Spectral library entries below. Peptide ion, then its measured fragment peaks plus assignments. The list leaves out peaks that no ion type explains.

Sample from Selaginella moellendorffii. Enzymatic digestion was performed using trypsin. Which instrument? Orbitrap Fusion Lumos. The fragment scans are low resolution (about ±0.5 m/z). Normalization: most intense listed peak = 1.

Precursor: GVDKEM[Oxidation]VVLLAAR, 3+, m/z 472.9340
-----
437.9/1.00 (b(8)²⁺)
543.5/0.96 (y(5))
430.4/0.84 (y(4))
631.3/0.82 (y(11)²⁺)
494.6/0.77 (b(9)²⁺)
550.8/0.52 (b(10)²⁺)
454.3/0.38 (y(12)³⁺)
317.3/0.35 (y(3))
586.3/0.30 (b(11)²⁺)
383.3/0.28 (b(4)-NH3)
544.5/0.19 (y(5) iso1)
-----
Match confidence: secure

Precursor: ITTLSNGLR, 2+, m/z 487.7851
-----
760.6/1.00 (y(7))
479.1/0.76 (p-H2O²⁺)
372.0/0.45 (y(7)-H2O²⁺)
761.5/0.39 (y(7) iso1)
546.4/0.35 (y(5))
215.2/0.12 (b(2))
381.0/0.10 (y(7)²⁺)
861.7/0.10 (y(8))
459.4/0.09 (y(4))
547.4/0.08 (y(5) iso1)
411.4/0.08 (b(4)-H2O)
429.4/0.07 (b(4))
298.2/0.07 (b(3)-H2O)
187.1/0.06 (a(2))
862.6/0.05 (y(8) iso1)
630.5/0.03 (b(6))
345.4/0.03 (y(3))
-----
Match confidence: secure

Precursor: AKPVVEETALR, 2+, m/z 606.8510
-----
598.2/1.00 (p-H2O²⁺)
1013.8/0.80 (y(9))
507.6/0.66 (y(9)²⁺)
1014.7/0.44 (y(9) iso1)
589.5/0.34 (y(5))
590.4/0.15 (y(5) iso1)
817.7/0.13 (y(7))
1038.7/0.12 (b(10))
718.6/0.09 (y(6))
-----
Match confidence: secure